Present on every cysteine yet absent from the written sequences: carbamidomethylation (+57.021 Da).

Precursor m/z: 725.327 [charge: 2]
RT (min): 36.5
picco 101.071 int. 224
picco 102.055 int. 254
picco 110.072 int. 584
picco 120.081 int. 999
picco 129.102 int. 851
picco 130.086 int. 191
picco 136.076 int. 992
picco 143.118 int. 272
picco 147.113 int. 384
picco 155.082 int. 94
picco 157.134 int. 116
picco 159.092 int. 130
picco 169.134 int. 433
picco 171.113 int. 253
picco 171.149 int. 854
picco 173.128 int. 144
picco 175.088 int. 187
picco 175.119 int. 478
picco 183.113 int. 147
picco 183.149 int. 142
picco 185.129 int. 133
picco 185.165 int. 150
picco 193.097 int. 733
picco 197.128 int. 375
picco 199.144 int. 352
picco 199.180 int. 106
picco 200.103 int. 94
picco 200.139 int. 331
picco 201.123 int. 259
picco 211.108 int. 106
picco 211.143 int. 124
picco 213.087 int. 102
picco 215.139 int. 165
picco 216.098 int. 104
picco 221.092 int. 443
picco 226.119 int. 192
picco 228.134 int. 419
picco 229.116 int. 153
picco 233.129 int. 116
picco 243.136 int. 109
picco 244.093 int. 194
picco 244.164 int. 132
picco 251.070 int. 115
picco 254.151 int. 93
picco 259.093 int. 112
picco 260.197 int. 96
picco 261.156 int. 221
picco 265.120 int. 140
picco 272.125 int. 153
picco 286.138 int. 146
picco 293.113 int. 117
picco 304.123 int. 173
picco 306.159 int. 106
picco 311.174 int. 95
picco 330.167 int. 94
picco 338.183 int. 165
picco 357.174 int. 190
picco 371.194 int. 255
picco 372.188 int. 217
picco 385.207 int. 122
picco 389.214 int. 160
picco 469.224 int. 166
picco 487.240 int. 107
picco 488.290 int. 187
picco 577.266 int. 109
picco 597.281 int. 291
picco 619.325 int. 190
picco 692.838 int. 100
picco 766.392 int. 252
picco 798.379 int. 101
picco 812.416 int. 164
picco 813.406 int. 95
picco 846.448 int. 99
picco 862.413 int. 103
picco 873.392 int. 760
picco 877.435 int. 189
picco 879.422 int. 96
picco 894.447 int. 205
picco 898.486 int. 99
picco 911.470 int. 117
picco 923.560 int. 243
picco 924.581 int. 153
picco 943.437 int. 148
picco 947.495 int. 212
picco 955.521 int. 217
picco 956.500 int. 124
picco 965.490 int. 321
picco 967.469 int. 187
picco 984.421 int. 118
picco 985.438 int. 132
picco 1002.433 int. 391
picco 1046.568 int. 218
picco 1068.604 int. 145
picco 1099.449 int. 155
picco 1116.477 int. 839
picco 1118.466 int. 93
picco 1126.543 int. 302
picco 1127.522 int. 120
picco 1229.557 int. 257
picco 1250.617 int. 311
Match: GYLNEFEQMYR - 99%
Mods: none; Calculated monoisotopic mass: 1448.6395 Da; Backbone bonds with an ion: 8 of 10; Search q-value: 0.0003; Source protein: Uncharacterized protein (pdam_00001018, A0A3M6T619); Measured neutral mass: 1448.639 Da; Order not shown by the fragments: G1-Y2, F6-E7
Ion assignments:
* 175.119 = y1 +R
* 338.183 = y2 +Y
* 469.224 = y3 +M
* 597.281 = y4 +Q
* 873.392 = y6 +FE
* 1002.433 = y7 +E
* 1116.477 = y8 +N
* 1229.557 = y9 +L
* 221.092 = b2 +GY
* 577.266 = b5 +LNE
* 984.421 = y7-H2O
* 1099.449 = y8-NH3
* 193.097 = a2
* 357.174 = internal LNE
* 101.071 = imm Q
* 102.055 = imm E
* 120.081 = imm F
* 136.076 = imm Y

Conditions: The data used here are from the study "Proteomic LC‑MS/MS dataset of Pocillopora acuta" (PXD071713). Biological source: Pocillopora acuta. The study asks which coral proteins change at the onset of metamorphosis, from swimming planula to the metamorphosis-committed settler (stage 4). Pools of larvae from distinct brooding Pocillopora acuta parent colonies were sampled at both stages to consider maternal carry-over effects. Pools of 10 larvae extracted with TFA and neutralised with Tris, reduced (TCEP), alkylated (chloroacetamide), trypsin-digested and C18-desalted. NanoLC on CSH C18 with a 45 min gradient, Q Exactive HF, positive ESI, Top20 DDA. Recorded for this sample: material: whole larvae (pool of 10); time: stage 4 settler. The proteins underwent trypsin digestion. Instrument: Q Exactive HF, HCD.